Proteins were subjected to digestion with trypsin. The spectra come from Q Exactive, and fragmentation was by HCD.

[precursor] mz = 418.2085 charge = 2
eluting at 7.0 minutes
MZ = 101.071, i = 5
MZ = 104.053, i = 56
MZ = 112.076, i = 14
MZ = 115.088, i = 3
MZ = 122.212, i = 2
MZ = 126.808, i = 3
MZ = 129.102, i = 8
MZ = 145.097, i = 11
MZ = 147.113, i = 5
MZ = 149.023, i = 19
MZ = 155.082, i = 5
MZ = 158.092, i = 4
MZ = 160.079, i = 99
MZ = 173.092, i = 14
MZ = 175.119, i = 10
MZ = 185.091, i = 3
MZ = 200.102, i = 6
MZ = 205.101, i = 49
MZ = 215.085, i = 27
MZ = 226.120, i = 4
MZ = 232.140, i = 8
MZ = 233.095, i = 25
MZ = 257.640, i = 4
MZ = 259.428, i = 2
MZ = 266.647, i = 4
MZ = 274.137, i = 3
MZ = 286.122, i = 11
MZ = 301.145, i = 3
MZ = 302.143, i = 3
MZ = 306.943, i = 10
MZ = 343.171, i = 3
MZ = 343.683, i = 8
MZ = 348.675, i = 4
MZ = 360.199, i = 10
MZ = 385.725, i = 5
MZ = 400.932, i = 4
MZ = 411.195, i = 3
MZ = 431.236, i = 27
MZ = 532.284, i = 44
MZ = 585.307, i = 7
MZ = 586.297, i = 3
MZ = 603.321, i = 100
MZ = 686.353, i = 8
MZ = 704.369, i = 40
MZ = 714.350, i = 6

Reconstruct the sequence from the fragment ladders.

For precursor m/z 418.2085 and charge 2+: neutral mass 834.402 Da.

y series, C-terminal residue first, counted from water plus a proton (19.018):
y1 175.119: +156.101 = R
y2 232.140: +57.021 = G
y3 360.199: +128.059 = Q
y4 431.236: +71.037 = A
y5 532.284: +101.048 = T
y6 603.321: +71.037 = A
y7 704.369: +101.048 = T
Whole peptide (MH+) minus the last y ion: 131.04 = M

The matched sequence, MTATAQGR, has a theoretical mass of 834.402 Da.

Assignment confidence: 0.99
Matched peaks: y1 = 175.119, y2 = 232.140, y3 = 360.199, y4 = 431.236, y5 = 532.284, y5^2+ = 266.647, y6 = 603.321, y7 = 704.369, b2 = 233.095, y1-NH3 = 158.092, y3-NH3 = 343.171, y5-H2O^2+ = 257.640, y6-H2O = 585.307, y6-NH3 = 586.297, y7-H2O = 686.353, y7-H2O^2+ = 343.683, b2-H2O = 215.085, b3-H2O = 286.122, a2 = 205.101, TA-CO internal = 145.097, TA-H2O internal = 155.082, TA internal = 173.092, AQ internal = 200.102, imm Q = 101.071, imm M = 104.053